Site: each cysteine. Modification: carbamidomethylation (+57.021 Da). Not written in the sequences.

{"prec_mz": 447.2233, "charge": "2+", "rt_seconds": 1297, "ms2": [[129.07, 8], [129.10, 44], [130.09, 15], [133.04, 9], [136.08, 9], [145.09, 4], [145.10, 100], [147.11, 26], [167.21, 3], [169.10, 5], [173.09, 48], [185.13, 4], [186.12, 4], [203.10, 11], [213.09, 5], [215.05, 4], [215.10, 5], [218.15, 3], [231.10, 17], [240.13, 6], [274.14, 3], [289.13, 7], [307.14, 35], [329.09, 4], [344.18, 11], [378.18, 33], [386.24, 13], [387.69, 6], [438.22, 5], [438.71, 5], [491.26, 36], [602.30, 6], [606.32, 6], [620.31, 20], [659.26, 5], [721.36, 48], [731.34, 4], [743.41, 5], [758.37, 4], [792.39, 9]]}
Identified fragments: y1-H2O+ 129.10, y1-NH3+ 130.09, imm C(cam) 133.04, a2+ 145.10, y1+ 147.11, b2+ 173.09, int. LA 185.13, int. TE-CO 203.10, int. TE-H2O 213.09, int. TE 231.10, b3+ 274.14, y2-H2O+ 289.13, y2+ 307.14, int. TEL 344.18, y3+ 378.18, y7-H2O++ 387.69, precursor-H2O++ 438.22, precursor-NH3++ 438.71, y4+ 491.26, y5-H2O+ 602.30, y5+ 620.31, y6+ 721.36, y7+ 792.39
What it could be:
1. TATELACK, 99%
Modifications: only the fixed ones; Calculated mass: 892.4324 Da; Bond coverage: 7 of 7; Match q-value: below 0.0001; Protein: Uncharacterized protein LOC113496305 (LOC113496305, A0A7E5VSC8); Location: 1708-1715; Order taken from the database: none

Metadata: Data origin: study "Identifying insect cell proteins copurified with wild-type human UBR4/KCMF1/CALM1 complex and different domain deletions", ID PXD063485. Sample source (organism): Trichoplusia ni. Recorded for this sample: strain: High Five cells; material: purified recombinant human UBR4/KCMF1/CALM1 complex with copurified insect proteins; extract: HisTrap affinity and size-exclusion purification. Proteolysis: trypsin. Instrument = Orbitrap Exploris 480; fragmentation = HCD.